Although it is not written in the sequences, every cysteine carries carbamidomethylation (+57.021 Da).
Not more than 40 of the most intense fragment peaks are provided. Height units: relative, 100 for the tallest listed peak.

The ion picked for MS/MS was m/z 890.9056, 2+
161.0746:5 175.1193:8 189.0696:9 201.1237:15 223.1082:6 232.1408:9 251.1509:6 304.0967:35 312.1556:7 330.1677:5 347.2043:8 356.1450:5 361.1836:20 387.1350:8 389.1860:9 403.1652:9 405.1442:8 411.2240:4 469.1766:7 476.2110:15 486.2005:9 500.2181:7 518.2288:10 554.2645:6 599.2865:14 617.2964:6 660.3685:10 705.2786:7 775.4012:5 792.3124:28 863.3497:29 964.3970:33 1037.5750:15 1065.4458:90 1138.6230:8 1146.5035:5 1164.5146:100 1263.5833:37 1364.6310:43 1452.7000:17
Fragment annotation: y1+ +R = 175.1193 | y2+ +G = 232.1408 | y3+ +E = 361.1836 | y4+ +D = 476.2110 | y6+ +ND = 705.2786 | y7+ +S = 792.3124 | y8+ +A = 863.3497 | y9+ +T = 964.3970 | y10+ +T = 1065.4458 | y11+ +V = 1164.5146 | y12+ +V = 1263.5833 | y13+ +T = 1364.6310 | b2+ +GM = 189.0696 | b3+ +D = 304.0967 | b5+ +IT = 518.2288 | b6+ +V = 617.2964 | y11-H2O+ = 1146.5035 | b5-H2O+ = 500.2181 | b6-H2O+ = 599.2865 | a2+ = 161.0746 | int TV = 201.1237 | int DIT-H2O = 312.1556 | int DIT = 330.1677
ID: GMDITVVTTASNDDEGR
Assignment confidence: 99%
Monoisotopic mass: 1779.7945 Da; Precursor error: +1.2 ppm; Bond coverage: 14 of 16; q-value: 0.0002; Measured neutral mass: 1779.797 Da

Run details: Source species: Streptomyces rimosus subsp. rimosus. Proteins were proteolysed with trypsin. Run on Q Exactive HF. Fragment m/z values are singly charged equivalents where a charge could be assigned, and as recorded otherwise.